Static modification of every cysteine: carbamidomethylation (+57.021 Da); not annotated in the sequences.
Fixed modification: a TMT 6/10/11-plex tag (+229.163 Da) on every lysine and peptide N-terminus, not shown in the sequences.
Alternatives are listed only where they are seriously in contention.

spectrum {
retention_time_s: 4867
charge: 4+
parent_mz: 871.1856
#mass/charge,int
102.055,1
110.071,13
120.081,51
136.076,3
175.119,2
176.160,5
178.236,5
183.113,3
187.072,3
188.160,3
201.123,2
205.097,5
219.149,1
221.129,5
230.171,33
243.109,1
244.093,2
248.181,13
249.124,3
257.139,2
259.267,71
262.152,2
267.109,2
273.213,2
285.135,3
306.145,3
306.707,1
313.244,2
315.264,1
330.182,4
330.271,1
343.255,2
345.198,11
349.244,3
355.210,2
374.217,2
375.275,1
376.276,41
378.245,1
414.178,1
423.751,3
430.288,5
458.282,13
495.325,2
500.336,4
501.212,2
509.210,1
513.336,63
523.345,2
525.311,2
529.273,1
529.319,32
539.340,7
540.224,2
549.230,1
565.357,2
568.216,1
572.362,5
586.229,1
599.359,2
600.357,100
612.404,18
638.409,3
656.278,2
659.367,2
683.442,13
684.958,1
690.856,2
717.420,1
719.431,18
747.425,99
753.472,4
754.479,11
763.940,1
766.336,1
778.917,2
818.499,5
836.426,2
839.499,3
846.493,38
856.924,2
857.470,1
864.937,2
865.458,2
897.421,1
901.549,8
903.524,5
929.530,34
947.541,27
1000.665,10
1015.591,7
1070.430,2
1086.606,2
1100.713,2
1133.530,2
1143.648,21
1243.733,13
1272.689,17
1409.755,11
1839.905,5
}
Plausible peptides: {"DIAAFVTFGEGSSNQGDFHEGANFAAVHK": "firm"}
PTMs: only the fixed ones
Share of listed intensity explained: 77%
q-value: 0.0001
Annotation:
102.06: E immonium
110.07: H immonium
120.08: F immonium
183.11: internal VT-18
187.07: internal GE
201.12: internal VT
205.10: internal FG
221.13: internal TF-28
230.17: intact tag
243.11: internal NQ
244.09: internal GEG
249.12: internal TF
257.14: internal FH-28
267.11: internal HE
285.14: internal FH
306.15: internal TFG
306.71: y3^2+
345.20: b1
376.28: y1
414.18: internal FHE
430.29: a2
458.28: b2
495.33: y2-18
513.34: y2
529.32: b3
572.36: a4
600.36: b4
612.40: y3
683.44: y4
719.43: a5
747.43: b5
754.48: y5
778.92: y12^2+
818.50: a6
836.43: y13^2+
846.49: b6
864.94: y14^2+
901.55: y6
929.53: b7-18
947.54: b7
1015.59: y7
1143.65: y9
1272.69: y10
1409.76: y11
1839.91: y15-17

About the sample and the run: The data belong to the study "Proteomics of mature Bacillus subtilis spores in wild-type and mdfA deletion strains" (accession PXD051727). The sample analysed here came from Bacillus subtilis PY79. The study asks how metabolic differentiation during sporulation, which depends on the mdfA (yjbA) gene, affects the proteome of mature Bacillus subtilis spores. Wild-type and mdfA deletion spores were labelled with two TMT10plex tags (129C and 130N), combined, and split into eight high-pH reversed-phase fractions. Sample conditions: strain: PY79; material: mature spores; extract: high pH reversed-phase peptide fraction; fraction: 5. The protein sample was treated with trypsin for digestion. The spectra were recorded on Orbitrap Fusion.